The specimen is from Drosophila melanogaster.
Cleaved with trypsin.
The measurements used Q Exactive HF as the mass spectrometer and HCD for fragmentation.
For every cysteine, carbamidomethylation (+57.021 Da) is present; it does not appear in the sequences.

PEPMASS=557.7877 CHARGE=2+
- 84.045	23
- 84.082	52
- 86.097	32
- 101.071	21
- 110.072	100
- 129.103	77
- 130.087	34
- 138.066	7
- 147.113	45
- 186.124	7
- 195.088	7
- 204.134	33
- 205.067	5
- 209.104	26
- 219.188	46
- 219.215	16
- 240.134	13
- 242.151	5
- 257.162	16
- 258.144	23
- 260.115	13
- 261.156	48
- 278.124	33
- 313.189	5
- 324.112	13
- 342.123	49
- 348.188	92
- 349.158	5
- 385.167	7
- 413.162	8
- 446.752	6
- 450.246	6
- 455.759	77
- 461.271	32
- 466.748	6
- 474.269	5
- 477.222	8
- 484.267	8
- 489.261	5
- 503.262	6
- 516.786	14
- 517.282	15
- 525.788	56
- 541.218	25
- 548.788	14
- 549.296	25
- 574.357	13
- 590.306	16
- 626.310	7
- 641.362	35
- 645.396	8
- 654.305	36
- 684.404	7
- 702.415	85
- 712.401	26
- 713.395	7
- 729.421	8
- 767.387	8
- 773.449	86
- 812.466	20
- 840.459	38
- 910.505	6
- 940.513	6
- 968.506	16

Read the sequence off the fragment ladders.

Charge 2+ and m/z 557.7877 put the neutral mass of the precursor at 1113.561 Da.

y series (read from the C-terminus; start 19.018, water plus a proton):
y1 147.113: +128.095 = K
y2 204.134: +57.021 = G
y3 261.156: +57.022 = G
y4 348.188: +87.032 = S
y5 461.271: +113.083 = L/I
y6 574.357: +113.086 = L/I
y7 645.396: +71.039 = A
y8 702.415: +57.019 = G
y9 773.449: +71.034 = A
y10 910.505: +137.056 = H
Last y ion to whole peptide (MH+): 204.06 = a gap that could be G + M(+15.99)

b ladder, starting at 1.007 for a proton, read from the N-terminus:
b2 205.067: +204.060 = a gap that could be G + M(+15.99)
b3 342.123: +137.056 = H
b4 413.162: +71.039 = A
b? 541.218: +128.056 = a gap that could be Q, or A + G
b? 654.305: +113.087 = L/I
b? 767.387: +113.082 = L/I

So far the sequence reads [204.060]HAGALLSGGK, with masses in place of the unread parts. Any L could be I.

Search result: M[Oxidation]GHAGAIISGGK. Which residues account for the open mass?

- M[Oxidation]G: calculated 204.057, observed 204.060
Calculated mass 1113.560 Da; observed 1113.561 Da.

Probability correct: 99%
Explained peaks: 147.11 y1, 204.13 y2, 261.16 y3, 348.19 y4, 461.27 y5, 574.36 y6, 645.40 y7, 702.42 y8, 773.45 y9, 910.51 y10, 455.76 y10^2, 484.27 y11^2, 205.07 b2, 342.12 b3, 413.16 b4, 541.22 b6, 654.31 b7, 767.39 b8, 129.10 y1-H2O, 130.09 y1-NH3, 186.12 y2-H2O, 684.40 y8-H2O, 446.75 y10-H2O^2, 278.12 b3-CH4SO, 324.11 b3-H2O, 477.22 b6-CH4SO, 590.31 b7-CH4SO, 385.17 a4, 626.31 a7, 525.79 precursor-CH4SO^2, 548.79 precursor-H2O^2, 195.09 internal GH, 209.10 internal HA, 240.13 internal ISG-H2O, 242.15 internal GAI, 258.14 internal ISG, 313.19 internal AGAI, 84.08 immonium K-NH3, 86.10 immonium L/I, 110.07 immonium H